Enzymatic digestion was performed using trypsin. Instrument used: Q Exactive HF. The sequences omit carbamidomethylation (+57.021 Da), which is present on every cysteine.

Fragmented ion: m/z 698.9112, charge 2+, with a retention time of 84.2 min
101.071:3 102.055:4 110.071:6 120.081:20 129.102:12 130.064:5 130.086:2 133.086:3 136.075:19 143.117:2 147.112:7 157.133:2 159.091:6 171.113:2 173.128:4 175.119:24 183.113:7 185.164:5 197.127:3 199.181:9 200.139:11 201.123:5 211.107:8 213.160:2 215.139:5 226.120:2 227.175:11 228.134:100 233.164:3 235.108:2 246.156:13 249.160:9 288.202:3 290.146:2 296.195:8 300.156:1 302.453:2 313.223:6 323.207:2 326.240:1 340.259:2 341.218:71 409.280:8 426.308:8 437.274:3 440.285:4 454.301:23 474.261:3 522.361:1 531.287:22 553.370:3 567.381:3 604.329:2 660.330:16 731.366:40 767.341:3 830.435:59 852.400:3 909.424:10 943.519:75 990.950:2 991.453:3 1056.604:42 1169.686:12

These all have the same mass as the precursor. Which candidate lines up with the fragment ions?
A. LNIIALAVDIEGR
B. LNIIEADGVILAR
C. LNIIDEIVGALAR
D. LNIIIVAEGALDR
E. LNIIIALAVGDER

D. The b and y ions that match come to 8 for A, 8 for B, 8 for C, 14 for D and 9 for E.

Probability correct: 0.99
Peak annotations:
* 228.134 = b2
* 943.519 = y9
* 341.218 = b3
* 830.435 = y8
* 1056.604 = y10
* 731.366 = y7
* 175.119 = y1
* 454.301 = b4
* 531.287 = y5
* 660.330 = y6
* 1169.686 = y11
* 200.139 = a2
* 227.175 = II internal
* 199.181 = II-CO internal
* 426.308 = a4
* 211.107 = b2-NH3
* 313.223 = a3
* 185.164 = IV-CO internal
* 102.055 = E immonium
* 437.274 = b4-NH3
* 567.381 = b5
* 474.261 = y4
* 340.259 = III internal
* 213.160 = IV internal
* 171.113 = VA internal
* 323.207 = b3-H2O
* 143.117 = VA-CO internal
* 290.146 = y2
* 300.156 = VAE internal